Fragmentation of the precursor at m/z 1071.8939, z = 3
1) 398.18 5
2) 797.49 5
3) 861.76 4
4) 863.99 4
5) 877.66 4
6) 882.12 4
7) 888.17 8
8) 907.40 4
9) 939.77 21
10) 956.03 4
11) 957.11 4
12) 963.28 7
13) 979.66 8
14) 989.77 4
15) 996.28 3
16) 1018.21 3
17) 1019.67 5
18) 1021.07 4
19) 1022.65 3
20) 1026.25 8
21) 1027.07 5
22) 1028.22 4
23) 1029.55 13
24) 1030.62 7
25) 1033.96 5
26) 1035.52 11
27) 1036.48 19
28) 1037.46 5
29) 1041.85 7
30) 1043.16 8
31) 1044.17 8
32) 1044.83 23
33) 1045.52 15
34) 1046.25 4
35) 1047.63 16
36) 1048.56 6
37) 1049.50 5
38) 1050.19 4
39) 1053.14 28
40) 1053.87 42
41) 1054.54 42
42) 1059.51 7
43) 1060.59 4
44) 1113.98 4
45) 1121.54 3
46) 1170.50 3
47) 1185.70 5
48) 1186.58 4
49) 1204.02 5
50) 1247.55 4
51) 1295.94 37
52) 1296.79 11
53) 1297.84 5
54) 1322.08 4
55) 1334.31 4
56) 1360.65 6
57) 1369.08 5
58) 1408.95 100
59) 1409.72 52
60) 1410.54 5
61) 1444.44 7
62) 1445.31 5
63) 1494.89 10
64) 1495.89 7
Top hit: DPNAPEPSPEAEEEVKPLVFQIPELAVLR
Reliability: 0.90
Mods: none
Elemental formula: C145H229N35O47
Precursor error: -0.2 ppm
Cleavages seen: 8 of 28
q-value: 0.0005
Organism: Chlamydomonas reinhardtii
Precursor neutral mass: 3212.660 Da
Peak labels:
1) 398.18 5 <b4>
2) 797.49 5 <y7>
3) 861.76 4 <y15²⁺>
4) 863.99 4 <?>
5) 877.66 4 <?>
6) 882.12 4 <?>
7) 888.17 8 <?>
8) 907.40 4 <?>
9) 939.77 21 <y25³⁺>
10) 956.03 4 <?>
11) 957.11 4 <?>
12) 963.28 7 <?>
13) 979.66 8 <?>
14) 989.77 4 <?>
15) 996.28 3 <?>
16) 1018.21 3 <?>
17) 1019.67 5 <?>
18) 1021.07 4 <?>
19) 1022.65 3 <?>
20) 1026.25 8 <?>
21) 1027.07 5 <?>
22) 1028.22 4 <?>
23) 1029.55 13 <?>
24) 1030.62 7 <?>
25) 1033.96 5 <?>
26) 1035.52 11 <?>
27) 1036.48 19 <?>
28) 1037.46 5 <?>
29) 1041.85 7 <?>
30) 1043.16 8 <?>
31) 1044.17 8 <?>
32) 1044.83 23 <?>
33) 1045.52 15 <?>
34) 1046.25 4 <?>
35) 1047.63 16 <?>
36) 1048.56 6 <?>
37) 1049.50 5 <?>
38) 1050.19 4 <?>
39) 1053.14 28 <?>
40) 1053.87 42 <?>
41) 1054.54 42 <?>
42) 1059.51 7 <?>
43) 1060.59 4 <?>
44) 1113.98 4 <?>
45) 1121.54 3 <?>
46) 1170.50 3 <?>
47) 1185.70 5 <y10>
48) 1186.58 4 <y10 M+1>
49) 1204.02 5 <?>
50) 1247.55 4 <?>
51) 1295.94 37 <y23²⁺>
52) 1296.79 11 <?>
53) 1297.84 5 <?>
54) 1322.08 4 <b24²⁺>
55) 1334.31 4 <?>
56) 1360.65 6 <?>
57) 1369.08 5 <?>
58) 1408.95 100 <y25²⁺>
59) 1409.72 52 <?>
60) 1410.54 5 <?>
61) 1444.44 7 <y26²⁺>
62) 1445.31 5 <?>
63) 1494.89 10 <y13>
64) 1495.89 7 <y13 M+1>

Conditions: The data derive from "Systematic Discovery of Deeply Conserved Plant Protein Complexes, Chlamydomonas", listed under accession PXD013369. Material from Chlamydomonas reinhardtii was analysed. Experimental condition: run type: fraction series; strain: UTEX 2337 (cell wall-less); material: whole cells; extract: nuclear extract (CelLytic PN kit); method: size exclusion fractionation (BioSep-SEC-s4000), Orbitrap Fusion; fraction: 14. Proteins were digested with trypsin. Fragment tolerance: 0.5 m/z.